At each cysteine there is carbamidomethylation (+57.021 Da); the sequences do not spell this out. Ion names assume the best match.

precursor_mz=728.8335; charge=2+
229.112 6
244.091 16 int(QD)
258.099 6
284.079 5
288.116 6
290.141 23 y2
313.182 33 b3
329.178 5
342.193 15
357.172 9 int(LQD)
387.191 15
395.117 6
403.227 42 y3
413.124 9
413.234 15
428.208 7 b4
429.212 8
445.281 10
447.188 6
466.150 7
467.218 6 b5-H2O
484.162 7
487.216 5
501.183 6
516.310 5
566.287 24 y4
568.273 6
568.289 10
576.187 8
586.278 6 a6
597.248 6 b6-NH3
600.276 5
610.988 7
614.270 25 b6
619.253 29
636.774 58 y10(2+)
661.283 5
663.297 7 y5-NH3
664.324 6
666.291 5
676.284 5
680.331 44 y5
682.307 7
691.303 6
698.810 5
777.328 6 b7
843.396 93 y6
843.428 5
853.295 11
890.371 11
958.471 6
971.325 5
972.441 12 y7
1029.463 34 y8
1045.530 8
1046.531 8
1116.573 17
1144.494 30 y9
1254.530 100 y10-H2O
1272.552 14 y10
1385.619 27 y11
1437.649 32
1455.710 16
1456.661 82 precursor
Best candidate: ALQDGEYNYIDR [confident]
Elemental formula: C63H93N17O23 | Theoretical neutral mass: 1455.6630 Da | Bonds covered: 10 of 11 | Measured neutral mass: 1455.652 Da

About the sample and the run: Cleavage enzyme: trypsin.